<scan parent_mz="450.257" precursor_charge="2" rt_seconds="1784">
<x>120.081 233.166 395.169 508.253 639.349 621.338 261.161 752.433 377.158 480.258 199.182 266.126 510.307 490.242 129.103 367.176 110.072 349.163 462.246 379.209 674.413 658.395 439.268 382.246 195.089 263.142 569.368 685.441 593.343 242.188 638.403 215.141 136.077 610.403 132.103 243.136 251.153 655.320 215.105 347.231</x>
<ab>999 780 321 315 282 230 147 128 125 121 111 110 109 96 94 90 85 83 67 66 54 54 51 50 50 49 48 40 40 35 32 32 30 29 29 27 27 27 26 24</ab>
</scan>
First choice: FLEAGHIL
How sure: 99%
Termini: one end was not made by the enzyme
Matched peaks: Imm-H (110.072), Imm-F (120.081), y1 (132.103), GH internal (195.089), LE-CO internal (215.141), a2 (233.166), LE internal (243.136), HI internal (251.153), b2 (261.161), AGH internal (266.126), AGHI internal (379.209), y3 (382.246), EAGH internal (395.169), y4 (439.268), y5 (510.307), y6-H2O (621.338), y6 (639.349), b6 (655.320), y7 (752.433)

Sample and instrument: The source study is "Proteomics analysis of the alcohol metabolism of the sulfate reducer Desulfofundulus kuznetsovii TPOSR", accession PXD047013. This one is from Desulfofundulus sp. TPOSR. Cell pellets sonicated in Tris-HCl, reduced (DTT), denatured (urea), alkylated (acrylamide), protein aggregation capture on magnetic beads, trypsin digestion, C8 cleanup; nanoLC C18 50 min gradient, Orbitrap Exploris 480 MS/MS, label-free quantification. Conditions of this sample: strain: TPOSR (DSM 110707); genome: GCF_011393055.1; material: cells; time: mid-exponential phase. Peptides were generated by digestion with trypsin. Setup: Orbitrap Exploris 480, HCD.